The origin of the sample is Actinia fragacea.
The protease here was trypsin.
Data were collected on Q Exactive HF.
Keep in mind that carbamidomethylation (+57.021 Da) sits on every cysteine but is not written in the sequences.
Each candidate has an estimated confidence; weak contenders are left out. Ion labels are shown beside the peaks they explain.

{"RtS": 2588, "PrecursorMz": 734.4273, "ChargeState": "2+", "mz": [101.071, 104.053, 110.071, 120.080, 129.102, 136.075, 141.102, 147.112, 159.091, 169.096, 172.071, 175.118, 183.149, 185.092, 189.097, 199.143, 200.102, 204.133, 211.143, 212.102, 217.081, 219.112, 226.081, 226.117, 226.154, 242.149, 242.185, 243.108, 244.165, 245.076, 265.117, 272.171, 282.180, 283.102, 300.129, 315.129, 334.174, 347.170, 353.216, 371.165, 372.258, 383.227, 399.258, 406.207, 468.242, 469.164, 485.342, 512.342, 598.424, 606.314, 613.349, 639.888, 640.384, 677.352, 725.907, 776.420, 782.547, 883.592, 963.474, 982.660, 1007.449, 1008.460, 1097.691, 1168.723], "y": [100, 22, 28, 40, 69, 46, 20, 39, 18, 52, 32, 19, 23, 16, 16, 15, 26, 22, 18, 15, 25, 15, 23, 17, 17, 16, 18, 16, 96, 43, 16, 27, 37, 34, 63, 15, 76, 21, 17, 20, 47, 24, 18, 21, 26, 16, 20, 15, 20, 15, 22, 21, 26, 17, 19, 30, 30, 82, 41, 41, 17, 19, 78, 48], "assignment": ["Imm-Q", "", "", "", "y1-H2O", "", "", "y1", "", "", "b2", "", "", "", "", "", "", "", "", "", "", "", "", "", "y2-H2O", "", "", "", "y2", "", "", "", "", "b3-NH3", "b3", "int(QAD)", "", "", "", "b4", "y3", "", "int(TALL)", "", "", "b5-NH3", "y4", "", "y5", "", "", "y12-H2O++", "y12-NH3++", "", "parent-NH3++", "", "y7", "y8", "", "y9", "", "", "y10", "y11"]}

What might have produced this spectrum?
GNQADVTALLLKPK
Confidence: almost certain

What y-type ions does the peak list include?
y1, y2, y3, y4, y5, y7, y8, y9, y10 and y11.